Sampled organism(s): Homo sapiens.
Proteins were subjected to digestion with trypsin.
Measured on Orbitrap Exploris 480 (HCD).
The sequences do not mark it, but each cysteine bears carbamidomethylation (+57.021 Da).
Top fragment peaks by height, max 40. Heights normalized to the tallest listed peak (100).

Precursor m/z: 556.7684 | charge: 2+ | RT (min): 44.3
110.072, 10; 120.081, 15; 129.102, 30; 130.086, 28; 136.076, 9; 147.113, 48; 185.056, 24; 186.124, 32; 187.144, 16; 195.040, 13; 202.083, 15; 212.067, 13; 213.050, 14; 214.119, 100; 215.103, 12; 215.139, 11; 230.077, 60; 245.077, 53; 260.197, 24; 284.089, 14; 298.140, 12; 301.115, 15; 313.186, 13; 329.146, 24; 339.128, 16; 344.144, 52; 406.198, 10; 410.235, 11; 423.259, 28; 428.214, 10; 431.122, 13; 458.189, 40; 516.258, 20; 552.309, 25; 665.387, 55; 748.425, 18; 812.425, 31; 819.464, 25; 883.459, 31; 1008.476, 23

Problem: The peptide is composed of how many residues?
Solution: 9 residues in total.

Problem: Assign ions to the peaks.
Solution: 147.113 y1, 260.197 y2, 423.259 y3, 552.309 y4, 665.387 y5, 812.425 y6, 883.459 y7, 230.077 b2, 301.115 b3, 129.102 y1-H2O, 130.086 y1-NH3, 748.425 y6-CH4SO, 819.464 y7-CH4SO, 212.067 b2-H2O, 213.050 b2-NH3, 284.089 b3-NH3, 431.122 b4-NH3, 202.083 a2, 406.198 LEY internal, 136.076 imm Y

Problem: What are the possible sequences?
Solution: {"DNAM(ox)LEYLK": "99%"}

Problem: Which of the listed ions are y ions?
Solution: y1, y2, y3, y4, y5, y6 and y7.

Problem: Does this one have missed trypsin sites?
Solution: None present.

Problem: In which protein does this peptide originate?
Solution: Ezrin (EZR, P15311), residues 185 to 193.

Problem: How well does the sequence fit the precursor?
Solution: Theoretical m/z 556.7683; mass error +0.3 ppm.